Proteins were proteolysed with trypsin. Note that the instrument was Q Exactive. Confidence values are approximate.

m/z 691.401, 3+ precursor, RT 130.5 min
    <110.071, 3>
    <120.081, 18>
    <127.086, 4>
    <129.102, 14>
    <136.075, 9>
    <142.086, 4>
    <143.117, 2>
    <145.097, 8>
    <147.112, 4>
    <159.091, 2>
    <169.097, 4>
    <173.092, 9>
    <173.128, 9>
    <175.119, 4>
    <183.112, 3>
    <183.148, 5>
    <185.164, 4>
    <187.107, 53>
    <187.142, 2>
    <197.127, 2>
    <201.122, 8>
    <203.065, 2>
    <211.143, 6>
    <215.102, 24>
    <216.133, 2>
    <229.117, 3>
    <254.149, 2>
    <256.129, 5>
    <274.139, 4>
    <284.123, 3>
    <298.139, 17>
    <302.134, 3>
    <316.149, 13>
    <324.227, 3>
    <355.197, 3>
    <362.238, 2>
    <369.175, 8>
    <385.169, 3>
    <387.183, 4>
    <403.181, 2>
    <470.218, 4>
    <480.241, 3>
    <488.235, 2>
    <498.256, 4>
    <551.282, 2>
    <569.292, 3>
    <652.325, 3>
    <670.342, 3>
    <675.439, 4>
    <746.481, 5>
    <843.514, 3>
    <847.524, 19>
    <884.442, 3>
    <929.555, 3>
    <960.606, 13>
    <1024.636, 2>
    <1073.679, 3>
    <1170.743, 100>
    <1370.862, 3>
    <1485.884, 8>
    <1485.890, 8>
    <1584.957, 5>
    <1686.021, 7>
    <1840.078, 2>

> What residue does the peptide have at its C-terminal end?
K = lysine.

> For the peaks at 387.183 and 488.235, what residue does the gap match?
The spacing comes out at 101.052. That corresponds to threonine (T), residue mass 101.048.

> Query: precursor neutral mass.
M = (m/z − 1.00728) × 3 = 2071.181 Da.

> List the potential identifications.
DVTATVDSLPLITASILSKK
How sure: very strong, 99%

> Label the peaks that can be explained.
mz,ion
129.102,y1-H2O
145.097,TA-CO internal
147.112,y1
173.092,TA internal
173.128,VT-CO internal
183.112,VT-H2O internal
183.148,LP-CO internal
187.107,a2
201.122,VT internal
203.065,DS internal
211.143,LP internal
215.102,b2
216.133,SK internal
256.129,TAT-H2O internal
274.139,TAT internal
284.123,VDS-H2O internal
298.139,b3-H2O
302.134,VDS internal
316.149,b3
324.227,LPL internal
362.238,y3
369.175,b4-H2O
387.183,b4
403.181,TVDS internal
470.218,b5-H2O
488.235,b5
569.292,b6-H2O
675.439,y6
746.481,y7
843.514,y16++
847.524,y8
884.442,b9-H2O
929.555,y18++
960.606,y9
1073.679,y10
1170.743,y11
1370.862,y13
1485.890,y14
1584.957,y15
1686.021,y16
1840.078,y18-H2O

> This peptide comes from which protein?
Thymidine phosphorylase (TYMP, P19971), residues 203 to 222.